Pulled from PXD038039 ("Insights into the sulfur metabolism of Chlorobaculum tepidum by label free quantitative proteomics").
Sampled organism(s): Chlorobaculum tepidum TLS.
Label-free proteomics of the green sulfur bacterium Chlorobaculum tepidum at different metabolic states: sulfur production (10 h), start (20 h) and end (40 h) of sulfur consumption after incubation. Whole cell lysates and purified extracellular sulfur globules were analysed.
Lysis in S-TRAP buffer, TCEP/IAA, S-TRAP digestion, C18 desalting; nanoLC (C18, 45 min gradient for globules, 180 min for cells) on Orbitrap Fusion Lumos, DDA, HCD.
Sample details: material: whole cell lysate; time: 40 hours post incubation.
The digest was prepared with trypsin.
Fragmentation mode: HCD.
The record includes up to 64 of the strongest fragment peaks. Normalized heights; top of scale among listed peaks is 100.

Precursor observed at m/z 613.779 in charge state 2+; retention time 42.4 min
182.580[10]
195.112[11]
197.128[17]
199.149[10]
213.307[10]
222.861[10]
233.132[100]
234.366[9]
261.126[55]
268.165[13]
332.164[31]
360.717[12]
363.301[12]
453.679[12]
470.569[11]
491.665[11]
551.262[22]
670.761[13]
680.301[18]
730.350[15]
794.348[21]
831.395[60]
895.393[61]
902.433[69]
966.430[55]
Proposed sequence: M(+15.99)LATNETM(+15.99)QR, 99%
PTMs: oxidation on M1 and oxidation on M8 | Molecular formula: C47H83N15O19S2 | Protein match: Polysulfide reductase, subunit B, putative (CT2241, Q8KAC2) | Protein positions: 235-244
Fragment annotation:
m/z 551.262: y(4)
m/z 680.301: y(5)
m/z 794.348: y(6)
m/z 895.393: y(7)
m/z 966.430: y(8)
m/z 261.126: b(2)
m/z 332.164: b(3)
m/z 730.350: y(6)-CH4SO
m/z 831.395: y(7)-CH4SO
m/z 902.433: y(8)-CH4SO
m/z 197.128: b(2)-CH4SO
m/z 268.165: b(3)-CH4SO
m/z 233.132: a(2)